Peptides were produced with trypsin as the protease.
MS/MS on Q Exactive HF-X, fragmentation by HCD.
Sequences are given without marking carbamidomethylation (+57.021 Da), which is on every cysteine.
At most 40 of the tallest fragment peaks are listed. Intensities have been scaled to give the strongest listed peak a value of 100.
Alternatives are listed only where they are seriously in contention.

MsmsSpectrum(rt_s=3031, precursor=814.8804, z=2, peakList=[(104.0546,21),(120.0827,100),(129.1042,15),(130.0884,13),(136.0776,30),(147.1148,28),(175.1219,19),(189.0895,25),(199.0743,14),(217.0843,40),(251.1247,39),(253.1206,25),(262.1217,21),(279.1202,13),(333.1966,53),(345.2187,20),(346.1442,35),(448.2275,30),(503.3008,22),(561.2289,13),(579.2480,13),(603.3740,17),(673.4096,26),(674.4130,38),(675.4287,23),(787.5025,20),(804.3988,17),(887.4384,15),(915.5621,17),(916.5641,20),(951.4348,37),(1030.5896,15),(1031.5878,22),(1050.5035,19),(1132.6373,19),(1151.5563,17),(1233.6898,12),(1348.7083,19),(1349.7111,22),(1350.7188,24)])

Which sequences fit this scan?
DTFNTVM[+15.9949]ENIDWK (prob. 99%)

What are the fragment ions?
imm. M 104.05; imm. F 120.08; y1-H2O 129.10; y1-NH3 130.09; y1 147.11; a2 189.09; b2-H2O 199.07; b2 217.08; internal FN 262.12; y2 333.20; b3-H2O 346.14; y3 448.23; b5 579.25; y6 804.40; y7-CH4SO 887.44; y7 951.43; y8 1050.50; y9 1151.56